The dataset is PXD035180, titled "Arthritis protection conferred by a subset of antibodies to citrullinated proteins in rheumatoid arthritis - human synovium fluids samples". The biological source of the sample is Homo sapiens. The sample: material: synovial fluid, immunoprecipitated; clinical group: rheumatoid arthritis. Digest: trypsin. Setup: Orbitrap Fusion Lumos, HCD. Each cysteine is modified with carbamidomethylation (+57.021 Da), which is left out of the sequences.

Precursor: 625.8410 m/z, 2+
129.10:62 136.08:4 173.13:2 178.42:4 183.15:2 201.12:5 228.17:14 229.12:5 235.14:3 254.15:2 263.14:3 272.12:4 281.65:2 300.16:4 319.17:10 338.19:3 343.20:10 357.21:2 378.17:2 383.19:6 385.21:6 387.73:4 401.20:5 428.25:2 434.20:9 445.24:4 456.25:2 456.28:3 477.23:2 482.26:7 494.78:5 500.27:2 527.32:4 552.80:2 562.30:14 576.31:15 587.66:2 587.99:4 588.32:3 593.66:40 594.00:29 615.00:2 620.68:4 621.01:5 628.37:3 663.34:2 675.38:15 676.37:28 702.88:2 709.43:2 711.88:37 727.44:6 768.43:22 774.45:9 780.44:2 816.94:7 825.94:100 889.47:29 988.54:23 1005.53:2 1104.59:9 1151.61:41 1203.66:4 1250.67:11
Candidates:
  VYVDVLKDSGR (almost certain)
Modified residues: none
Calculated monoisotopic mass: 1249.6667 Da
Precursor mass error: +0.6 ppm
Bond coverage: 8 of 10
Protein: Apolipoprotein A-I (APOA1, P02647)
Location: 41-51
Protein's organism: Homo sapiens
Order not fixed by the main ion series: S9-R11
Fragment ions: 319.17 -> y3; 434.20 -> y4; 562.30 -> y5; 281.65 -> y5^2; 675.38 -> y6; 338.19 -> y6^2; 774.45 -> y7; 387.73 -> y7^2; 889.47 -> y8; 445.24 -> y8^2; 988.54 -> y9; 494.78 -> y9^2; 1151.61 -> y10; 263.14 -> b2; 477.23 -> b4; 576.31 -> b5; 235.14 -> a2; 1250.67 -> parent; 357.21 -> internal LKD; 378.17 -> internal YVD; 456.28 -> internal DVLK; 136.08 -> Imm-Y